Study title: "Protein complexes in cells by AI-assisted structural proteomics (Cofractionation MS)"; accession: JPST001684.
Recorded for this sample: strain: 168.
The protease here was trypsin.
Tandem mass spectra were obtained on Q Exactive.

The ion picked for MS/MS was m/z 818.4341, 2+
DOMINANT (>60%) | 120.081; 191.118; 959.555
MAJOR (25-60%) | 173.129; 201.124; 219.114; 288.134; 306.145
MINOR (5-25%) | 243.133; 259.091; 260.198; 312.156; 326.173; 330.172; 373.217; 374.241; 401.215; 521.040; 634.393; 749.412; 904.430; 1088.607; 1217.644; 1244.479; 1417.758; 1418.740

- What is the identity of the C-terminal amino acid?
  Lysine, symbol K.

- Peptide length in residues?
  The peptide has 14 residues.

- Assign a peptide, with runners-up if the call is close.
  AFSLEEPIDLFNLK - 0.99

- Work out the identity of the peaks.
  120.081	imm F
173.129	int. SL-CO
191.118	a2
201.124	int. SL
219.114	b2
243.133	int. LE
259.091	int. EE
260.198	y2
288.134	b3-H2O
306.145	b3
326.173	int. PID
374.241	y3
401.215	b4-H2O
634.393	y5
749.412	y6
959.555	y8
1088.607	y9
1217.644	y10
1417.758	y12